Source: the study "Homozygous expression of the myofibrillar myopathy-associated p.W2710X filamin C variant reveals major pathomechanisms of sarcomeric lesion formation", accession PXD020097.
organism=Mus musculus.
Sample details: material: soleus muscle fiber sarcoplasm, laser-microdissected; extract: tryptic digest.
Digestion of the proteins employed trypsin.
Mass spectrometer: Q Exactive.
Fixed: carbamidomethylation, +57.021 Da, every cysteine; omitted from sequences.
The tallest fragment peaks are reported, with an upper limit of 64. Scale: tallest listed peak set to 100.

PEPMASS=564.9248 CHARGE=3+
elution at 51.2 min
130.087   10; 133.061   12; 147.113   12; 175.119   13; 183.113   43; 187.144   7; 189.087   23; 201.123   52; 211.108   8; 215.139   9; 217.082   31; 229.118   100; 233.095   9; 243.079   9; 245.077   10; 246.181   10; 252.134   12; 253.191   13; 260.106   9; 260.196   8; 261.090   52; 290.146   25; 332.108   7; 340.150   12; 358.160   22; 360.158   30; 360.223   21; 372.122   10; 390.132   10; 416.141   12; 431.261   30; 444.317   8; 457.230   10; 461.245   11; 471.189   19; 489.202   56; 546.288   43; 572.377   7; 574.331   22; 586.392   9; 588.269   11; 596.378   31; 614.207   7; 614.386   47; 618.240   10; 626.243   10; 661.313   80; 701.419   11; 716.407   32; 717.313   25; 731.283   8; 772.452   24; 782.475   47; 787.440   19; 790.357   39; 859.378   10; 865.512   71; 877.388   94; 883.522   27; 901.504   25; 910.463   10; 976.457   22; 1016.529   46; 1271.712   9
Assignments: y1-NH3 = 130.09, y1 = 147.11, internal-SE-CO = 189.09, a2 = 201.12, b2-H2O = 211.11, internal-SE = 217.08, b2 = 229.12, internal-EM-CO = 233.10, internal-EM-H2O = 243.08, internal-ED = 245.08, y2 = 246.18, internal-EM = 261.09, internal-SED = 332.11, internal-EVE-H2O = 340.15, internal-EVE = 358.16, b3 = 360.16, y3 = 360.22, internal-EME-H2O = 372.12, internal-EME = 390.13, internal-DDAN = 416.14, y4 = 431.26, internal-EVEV = 457.23, b4-H2O = 471.19, b4 = 489.20, y5 = 546.29, b5 = 588.27, y6 = 661.31, b6 = 717.31, y7 = 790.36, y8-H2O = 859.38, y8 = 877.39, y9 = 976.46
Putative peptide: VEMEVEVSEDDANVK
How sure: high
PTMs: none; Formula: C69H113N17O30S; Calculated monoisotopic mass: 1691.7560 Da; Error: -2.0 ppm; Cleavages seen: 13 of 14; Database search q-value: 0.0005; From protein: Myosin-binding protein C, slow-type (Mybpc1, A0A571BEN1); Protein's organism: Mus musculus; Residues the ladder does not order: V1-E2